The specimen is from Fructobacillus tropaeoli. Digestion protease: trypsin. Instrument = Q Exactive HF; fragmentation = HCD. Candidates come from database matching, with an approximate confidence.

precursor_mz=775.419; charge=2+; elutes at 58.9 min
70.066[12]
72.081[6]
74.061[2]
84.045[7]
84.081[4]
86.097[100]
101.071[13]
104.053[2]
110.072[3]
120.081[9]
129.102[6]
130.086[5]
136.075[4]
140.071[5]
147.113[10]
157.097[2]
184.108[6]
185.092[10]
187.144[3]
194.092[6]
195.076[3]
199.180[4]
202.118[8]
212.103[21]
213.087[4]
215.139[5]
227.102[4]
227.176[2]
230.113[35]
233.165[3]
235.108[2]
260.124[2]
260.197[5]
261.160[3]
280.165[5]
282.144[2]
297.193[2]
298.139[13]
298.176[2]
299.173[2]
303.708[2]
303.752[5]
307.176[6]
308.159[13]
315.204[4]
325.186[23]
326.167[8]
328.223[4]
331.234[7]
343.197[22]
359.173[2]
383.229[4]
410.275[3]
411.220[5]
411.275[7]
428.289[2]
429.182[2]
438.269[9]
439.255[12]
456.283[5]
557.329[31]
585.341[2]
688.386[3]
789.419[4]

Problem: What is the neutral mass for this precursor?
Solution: 1548.823 Da, calculated as (m/z − 1.00728) × 2.

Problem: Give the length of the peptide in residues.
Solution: 14 amino acid residues.

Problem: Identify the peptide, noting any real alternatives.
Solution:
1. QTLLFSATMPEAIK (confidence 99%)

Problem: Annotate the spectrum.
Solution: {"147.11": "y1", "260.20": "y2", "331.23": "y3", "557.33": "y5", "789.42": "y7", "230.11": "b2", "343.20": "b3", "456.28": "b4", "129.10": "y1-H2O", "130.09": "y1-NH3", "212.10": "b2-H2O", "213.09": "b2-NH3", "325.19": "b3-H2O", "326.17": "b3-NH3", "438.27": "b4-H2O", "439.26": "b4-NH3", "585.34": "b5-H2O", "101.07": "a1", "202.12": "a2", "315.20": "a3", "428.29": "a4", "187.14": "int TL-CO", "199.18": "int LL-CO", "215.14": "int TL", "227.10": "int PE", "227.18": "int LL", "233.17": "int LF-CO", "235.11": "int FS", "260.12": "int SAT", "261.16": "int LF", "298.14": "int PEA", "328.22": "int TLL", "429.18": "int MPEA", "70.07": "imm(P)", "74.06": "imm(T)", "84.05": "imm(E-H2O)", "84.08": "imm(K-NH3)", "86.10": "imm(L/I)", "104.05": "imm(M)", "120.08": "imm(F)"}